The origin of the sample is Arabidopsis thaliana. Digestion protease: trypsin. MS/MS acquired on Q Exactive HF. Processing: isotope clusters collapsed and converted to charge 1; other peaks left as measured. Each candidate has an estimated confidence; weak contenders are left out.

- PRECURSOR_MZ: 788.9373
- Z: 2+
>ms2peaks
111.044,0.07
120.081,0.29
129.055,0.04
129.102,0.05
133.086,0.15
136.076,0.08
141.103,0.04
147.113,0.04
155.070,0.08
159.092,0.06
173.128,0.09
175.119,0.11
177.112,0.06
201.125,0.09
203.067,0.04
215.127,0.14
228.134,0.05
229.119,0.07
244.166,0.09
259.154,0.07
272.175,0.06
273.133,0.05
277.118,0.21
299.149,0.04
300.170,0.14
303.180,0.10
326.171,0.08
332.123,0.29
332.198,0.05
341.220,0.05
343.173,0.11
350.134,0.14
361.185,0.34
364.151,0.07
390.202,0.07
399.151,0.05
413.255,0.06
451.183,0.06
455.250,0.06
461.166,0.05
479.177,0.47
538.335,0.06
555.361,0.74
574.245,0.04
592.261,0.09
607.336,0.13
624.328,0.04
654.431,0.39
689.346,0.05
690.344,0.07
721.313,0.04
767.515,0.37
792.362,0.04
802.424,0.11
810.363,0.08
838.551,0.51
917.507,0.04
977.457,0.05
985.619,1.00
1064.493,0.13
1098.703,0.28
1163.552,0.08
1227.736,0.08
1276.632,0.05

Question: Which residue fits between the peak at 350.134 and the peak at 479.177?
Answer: That is a gap of 129.043, so it matches glutamate (E) (residue mass 129.043).

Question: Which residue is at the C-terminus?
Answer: Arginine [R].

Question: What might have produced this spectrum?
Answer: DSFEIFALVPGLLR (prob. 99%)

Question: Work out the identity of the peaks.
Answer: [(985.62, "y9+"), (555.36, "y5+"), (838.55, "y8+"), (479.18, "b4+"), (654.43, "y6+"), (767.52, "y7+"), (120.08, "immonium F"), (332.12, "b3-H2O+"), (1098.70, "y10+"), (277.12, "internal-FE"), (350.13, "b3+"), (175.12, "y1+"), (592.26, "b5+"), (1227.74, "y11+"), (810.36, "b7+"), (364.15, "internal-SFE"), (390.20, "internal-FEI"), (538.34, "y5-NH3+"), (451.18, "a4+"), (332.20, "internal-IFA"), (461.17, "b4-H2O+"), (721.31, "b6-H2O+"), (792.36, "b7-H2O+"), (203.07, "b2+"), (574.25, "b5-H2O+")]

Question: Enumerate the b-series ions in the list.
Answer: b2, b3, b4, b5 and b7.

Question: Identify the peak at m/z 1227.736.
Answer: It is y11+ at m/z 1227.736: the last 11 residues (EIFALVPGLLR), charge 1+.

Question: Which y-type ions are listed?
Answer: y1, y5, y6, y7, y8, y9, y10 and y11.